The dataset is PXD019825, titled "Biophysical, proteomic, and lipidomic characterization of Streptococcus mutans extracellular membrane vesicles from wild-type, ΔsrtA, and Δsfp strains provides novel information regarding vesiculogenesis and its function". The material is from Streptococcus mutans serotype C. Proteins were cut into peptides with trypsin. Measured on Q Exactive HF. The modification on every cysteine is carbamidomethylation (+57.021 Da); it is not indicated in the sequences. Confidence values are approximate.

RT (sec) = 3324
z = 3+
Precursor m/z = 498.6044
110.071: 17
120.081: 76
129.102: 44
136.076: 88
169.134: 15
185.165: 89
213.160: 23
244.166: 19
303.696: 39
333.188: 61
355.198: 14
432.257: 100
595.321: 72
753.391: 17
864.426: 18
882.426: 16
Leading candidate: LVINTAEGTYVSRA
Probability: 0.90
PTMs: none | Precursor error: +1.9 ppm | Matched intensity: 69% | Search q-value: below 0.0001 | Protein match: Elongation factor P (efp, Q8DSE7) | Protein's organism: Streptococcus mutans
Matched peaks:
333.188	y3
432.257	y4
595.321	y5
753.391	y7
882.426	y8
213.160	b2
864.426	y8-H2O
185.165	a2
136.076	imm(Y)